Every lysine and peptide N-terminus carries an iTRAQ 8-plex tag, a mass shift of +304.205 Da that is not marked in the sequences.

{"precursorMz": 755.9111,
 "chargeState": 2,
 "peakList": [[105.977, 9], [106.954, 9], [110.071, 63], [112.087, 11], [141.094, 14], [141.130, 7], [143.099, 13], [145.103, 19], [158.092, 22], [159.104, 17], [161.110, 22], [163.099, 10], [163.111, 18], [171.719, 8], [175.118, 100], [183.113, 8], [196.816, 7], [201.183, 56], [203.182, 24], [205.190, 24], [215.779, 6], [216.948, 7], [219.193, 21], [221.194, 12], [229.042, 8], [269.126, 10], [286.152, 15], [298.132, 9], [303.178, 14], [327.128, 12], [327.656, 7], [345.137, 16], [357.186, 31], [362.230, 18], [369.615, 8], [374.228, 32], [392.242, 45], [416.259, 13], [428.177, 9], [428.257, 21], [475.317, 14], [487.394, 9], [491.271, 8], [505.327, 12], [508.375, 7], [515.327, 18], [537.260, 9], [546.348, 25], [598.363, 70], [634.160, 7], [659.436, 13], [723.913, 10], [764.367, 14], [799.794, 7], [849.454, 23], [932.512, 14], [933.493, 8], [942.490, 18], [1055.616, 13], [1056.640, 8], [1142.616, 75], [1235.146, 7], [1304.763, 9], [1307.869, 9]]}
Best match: SITQDM[+15.9949]VLQR
Assignment confidence: secure, 99%
Mods: oxidation on M6
Calculated monoisotopic mass: 1509.8128 Da
Precursor mass error: -3.4 ppm
Backbone bonds with an ion: 7 of 9
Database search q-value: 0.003
Organism: Phaeodactylum tricornutum
Ions assigned: 112.09 immonium R-NH3; 158.09 y1-NH3; 175.12 y1; 286.15 y2-NH3; 303.18 y2; 327.13 internal-TQD-H2O; 345.14 internal-TQD; 392.24 b1; 416.26 y3; 505.33 b2; 515.33 y4; 598.36 y5-CH4SO; 723.91 parent-CH4SO^2+; 849.45 b5; 942.49 y8-CH4SO

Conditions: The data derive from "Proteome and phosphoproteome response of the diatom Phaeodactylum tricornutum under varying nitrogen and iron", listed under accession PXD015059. Source organism: Phaeodactylum tricornutum. Conditions of this sample: material: cells. Proteins were proteolysed with trypsin. MS used: LTQ Orbitrap Velos.